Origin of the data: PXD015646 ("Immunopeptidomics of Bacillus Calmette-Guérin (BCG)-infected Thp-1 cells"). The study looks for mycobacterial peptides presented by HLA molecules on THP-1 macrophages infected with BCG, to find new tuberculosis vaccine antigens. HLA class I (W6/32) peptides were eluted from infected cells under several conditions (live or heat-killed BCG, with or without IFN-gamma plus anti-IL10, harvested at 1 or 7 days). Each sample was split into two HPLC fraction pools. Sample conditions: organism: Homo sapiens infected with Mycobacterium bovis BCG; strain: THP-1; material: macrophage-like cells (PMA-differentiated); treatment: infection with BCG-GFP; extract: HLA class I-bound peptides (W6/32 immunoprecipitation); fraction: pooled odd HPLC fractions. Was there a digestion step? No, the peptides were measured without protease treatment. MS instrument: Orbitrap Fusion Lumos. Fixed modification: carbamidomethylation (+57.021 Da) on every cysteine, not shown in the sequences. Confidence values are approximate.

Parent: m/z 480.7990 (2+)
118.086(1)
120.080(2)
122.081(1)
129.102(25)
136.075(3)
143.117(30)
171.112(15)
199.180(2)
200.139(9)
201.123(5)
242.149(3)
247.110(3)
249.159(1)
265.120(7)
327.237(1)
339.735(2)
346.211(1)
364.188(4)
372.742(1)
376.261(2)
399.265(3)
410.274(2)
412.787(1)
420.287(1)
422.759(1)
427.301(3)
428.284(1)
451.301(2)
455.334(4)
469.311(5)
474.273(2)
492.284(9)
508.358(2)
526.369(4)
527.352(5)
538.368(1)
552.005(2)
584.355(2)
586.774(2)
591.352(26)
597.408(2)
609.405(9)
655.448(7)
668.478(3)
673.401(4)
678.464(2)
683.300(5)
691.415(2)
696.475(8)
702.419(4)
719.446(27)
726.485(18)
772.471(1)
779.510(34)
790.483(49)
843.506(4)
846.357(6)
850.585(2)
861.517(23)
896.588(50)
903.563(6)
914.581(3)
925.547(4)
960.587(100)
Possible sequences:
1) GLAKVKVM[Oxidation]V (0.99)
Mods: oxidation on M8
Chemical formula: C43H81N11O11S
Cleavages seen: 8 of 8
Explained peaks: 118.09 (y1), 143.12 (a2), 171.11 (b2), 201.12 (y2-64), 242.15 (b3), 247.11 (y2-18), 265.12 (y2), 327.24 (int. VKV), 339.74 (b7-18^2+), 364.19 (y3), 427.30 (int. AKVK), 428.28 (y4-64), 451.30 (b5-18), 455.33 (int. KVKV), 469.31 (b5), 474.27 (y4-18), 492.28 (y4), 527.35 (y5-64), 591.35 (y5), 597.41 (b6), 655.45 (y6-64), 668.48 (a7), 678.46 (b7-18), 696.48 (b7), 702.42 (y6-17), 719.45 (y6), 726.49 (y7-64), 779.51 (b8-64), 790.48 (y7), 843.51 (b8), 903.56 (y8), 960.59 (parent)